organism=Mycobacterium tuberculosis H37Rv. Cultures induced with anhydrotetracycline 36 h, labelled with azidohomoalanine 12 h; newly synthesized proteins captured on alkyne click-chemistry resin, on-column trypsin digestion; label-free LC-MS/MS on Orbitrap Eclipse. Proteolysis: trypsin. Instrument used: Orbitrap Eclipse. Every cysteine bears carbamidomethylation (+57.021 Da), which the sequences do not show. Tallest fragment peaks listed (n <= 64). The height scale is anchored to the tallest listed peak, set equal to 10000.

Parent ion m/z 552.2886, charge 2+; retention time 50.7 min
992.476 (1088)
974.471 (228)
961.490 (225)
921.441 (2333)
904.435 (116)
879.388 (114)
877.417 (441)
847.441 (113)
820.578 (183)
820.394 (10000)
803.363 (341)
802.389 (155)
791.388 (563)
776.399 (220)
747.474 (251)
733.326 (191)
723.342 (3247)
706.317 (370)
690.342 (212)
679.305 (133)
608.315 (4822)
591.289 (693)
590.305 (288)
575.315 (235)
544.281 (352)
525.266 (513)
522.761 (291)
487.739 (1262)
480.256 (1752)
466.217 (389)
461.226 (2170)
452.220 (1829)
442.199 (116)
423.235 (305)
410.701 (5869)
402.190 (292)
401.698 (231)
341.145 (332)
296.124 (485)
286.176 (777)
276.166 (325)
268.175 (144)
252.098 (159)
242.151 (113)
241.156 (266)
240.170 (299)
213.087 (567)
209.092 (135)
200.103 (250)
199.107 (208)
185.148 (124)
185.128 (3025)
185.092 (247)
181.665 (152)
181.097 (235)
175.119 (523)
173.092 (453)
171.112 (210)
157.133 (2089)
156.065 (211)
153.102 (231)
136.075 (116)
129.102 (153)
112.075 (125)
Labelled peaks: [(175.12, "y1 +R"), (575.32, "y5"), (690.34, "y6 +D"), (791.39, "y7 +T"), (961.49, "y9 +GL"), (200.10, "b3 +AAG")]
ID: AAGLTDAELSR (fairly confident, 90%)
Elemental formula: C45H78N14O18; Monoisotopic mass: 1102.5619 Da; Bonds covered: 6 of 10; Organism: Mycobacterium tuberculosis; Stretches of unproven order: A7-S10
Looks chimeric with: LATPDQGFTR (2+), giving b2 185.13, y2 276.17, b3 286.18, y3 423.24, y4 480.26, y5 608.32, y6 723.34, y7 820.39, y8 921.44, y9 992.48